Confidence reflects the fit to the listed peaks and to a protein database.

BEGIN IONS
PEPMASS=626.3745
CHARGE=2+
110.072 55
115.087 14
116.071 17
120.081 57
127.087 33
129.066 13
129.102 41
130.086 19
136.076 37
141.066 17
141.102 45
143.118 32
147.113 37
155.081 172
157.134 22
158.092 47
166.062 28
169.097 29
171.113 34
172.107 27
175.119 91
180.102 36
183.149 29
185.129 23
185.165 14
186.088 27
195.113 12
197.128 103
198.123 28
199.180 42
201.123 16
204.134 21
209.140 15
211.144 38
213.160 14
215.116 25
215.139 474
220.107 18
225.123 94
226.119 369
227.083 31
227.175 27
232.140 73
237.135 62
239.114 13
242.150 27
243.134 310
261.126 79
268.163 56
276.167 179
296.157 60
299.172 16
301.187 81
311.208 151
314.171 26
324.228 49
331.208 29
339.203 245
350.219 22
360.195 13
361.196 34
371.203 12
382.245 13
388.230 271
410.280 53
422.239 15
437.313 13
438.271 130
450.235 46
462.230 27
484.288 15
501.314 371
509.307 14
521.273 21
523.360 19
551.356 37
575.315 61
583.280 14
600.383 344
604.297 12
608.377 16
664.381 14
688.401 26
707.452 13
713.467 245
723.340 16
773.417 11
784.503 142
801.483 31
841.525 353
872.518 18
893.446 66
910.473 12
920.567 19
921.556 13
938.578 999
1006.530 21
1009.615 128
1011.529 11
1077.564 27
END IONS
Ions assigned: y(10) at 938.578 | a(2) at 215.139 | y(5) at 501.314 | int APG at 226.119 | y(9) at 841.525 | y(6) at 600.383 | b(2) at 243.134 | y(4) at 388.230 | y(7) at 713.467 | int LAPG at 339.203 | int PG at 155.081 | y(8) at 784.503 | int PGALV at 438.271 | y(11) at 1009.615 | b(2)-H2O at 225.123 | y(1) at 175.119 | y(2) at 232.140 | b(3)-H2O at 296.157 | y(1)-NH3 at 158.092 | b(5)-H2O at 450.235 | int AP-CO at 141.102 | int PGALVL at 551.356 | int LG at 171.113 | int PG-CO at 127.087 | int LG-CO at 143.118 | int AP at 169.097 | y(3) at 331.208 | int GAL at 242.150 | b(3) at 314.171 | y(2)-NH3 at 215.116 | int LA at 185.129 | int LA-CO at 157.134 | b(6)-H2O at 521.273 | y(5)-NH3 at 484.288 | int LV at 213.160 | int LV-CO at 185.165 | int GA at 129.066 | y(4)-NH3 at 371.203
Interpretation: ELAPGALVLGVGR, near certain, 99%
Mods: none
Molecular formula: C56H98N16O16
Calculated monoisotopic mass: 1250.7347 Da
Precursor error: -0.2 ppm
Share of listed intensity explained: 72%
Bonds covered: 11 of 12
Measured neutral mass: 1250.734 Da

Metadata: Organisms in this study: Spodoptera frugiperda and Trichoplusia ni. The sample: strain: Sf21; material: cells; extract: tryptic peptides, high pH reversed-phase prefractionated; method: MaxQuant Andromeda peak list, HCD FTMS. Proteins were digested with trypsin. The peak lists were processed by MaxQuant, which moves fragments of known charge to their 1+ m/z.